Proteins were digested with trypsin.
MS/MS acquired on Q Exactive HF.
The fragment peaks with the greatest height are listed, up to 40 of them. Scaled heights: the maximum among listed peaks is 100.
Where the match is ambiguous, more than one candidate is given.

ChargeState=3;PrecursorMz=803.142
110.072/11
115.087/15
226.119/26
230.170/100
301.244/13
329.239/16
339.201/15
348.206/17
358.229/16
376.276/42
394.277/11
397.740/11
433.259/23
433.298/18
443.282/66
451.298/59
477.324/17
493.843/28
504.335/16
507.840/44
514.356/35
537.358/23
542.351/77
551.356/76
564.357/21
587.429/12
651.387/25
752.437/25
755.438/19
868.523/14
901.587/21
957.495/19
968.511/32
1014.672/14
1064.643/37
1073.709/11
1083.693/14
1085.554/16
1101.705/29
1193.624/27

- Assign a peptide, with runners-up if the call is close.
  1. (tmt)-K(tmt)TVNLSIPQSETSSTK(tmt), high

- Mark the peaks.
  226.119	internal PQ
230.170	tag ion
339.201	internal IPQ
376.276	y1+
394.277	b3++
451.298	b4++
477.324	y2+
507.840	b5++
542.351	b6-H2O++
551.356	b6++
564.357	y3+
587.429	b1+
651.387	y4+
752.437	y5+
901.587	b4+
968.511	y7+
1014.672	b5+
1073.709	a6+
1083.693	b6-H2O+
1101.705	b6+
1193.624	y9+

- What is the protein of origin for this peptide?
  AMP deaminase 1 (Ampd1, Q3V1D3), residues 78 to 93.

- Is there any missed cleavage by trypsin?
  Missed cleavages: 1; C-terminal to K1.

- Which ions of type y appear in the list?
  y1, y2, y3, y4, y5, y7 and y9.